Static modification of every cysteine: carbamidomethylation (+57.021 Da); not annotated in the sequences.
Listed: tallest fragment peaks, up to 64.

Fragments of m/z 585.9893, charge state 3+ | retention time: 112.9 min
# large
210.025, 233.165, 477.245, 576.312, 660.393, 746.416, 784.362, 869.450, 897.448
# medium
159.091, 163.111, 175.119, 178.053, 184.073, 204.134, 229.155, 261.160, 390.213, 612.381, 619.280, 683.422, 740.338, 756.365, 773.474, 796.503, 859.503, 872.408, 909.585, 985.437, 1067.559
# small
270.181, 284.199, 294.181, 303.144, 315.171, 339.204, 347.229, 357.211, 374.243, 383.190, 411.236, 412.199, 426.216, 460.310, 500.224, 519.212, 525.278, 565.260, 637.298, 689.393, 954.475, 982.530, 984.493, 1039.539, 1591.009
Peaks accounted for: y2+ 204.13, y3+ 390.21, y4+ 477.25, y5+ 576.31, y6+ 689.39, y7+ 746.42, y8+ 859.50, b5+ 637.30, b6+ 784.36, b7+ 897.45, b9+ 1067.56, b2-NH3+ 303.14, b5-H2O+ 619.28, b9-H2O++ 525.28, a6+ 756.37, a7+ 869.45, int FL-CO 233.17, int FL 261.16, int GIV 270.18, int LLG 284.20, int GIVS 357.21, int FLL 374.24, imm(W) 159.09
Suggested sequence: YRDTTFLLGIVSWGK [fairly confident]
Molecular formula: C83H126N20O22
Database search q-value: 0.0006
Organism: Salmo salar
Neutral mass: 1754.946 Da

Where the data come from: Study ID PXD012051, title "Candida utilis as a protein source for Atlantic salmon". Sample origin: Salmo salar. Proteins were proteolysed with trypsin. The mass spectrometer used for acquisition was Q Exactive.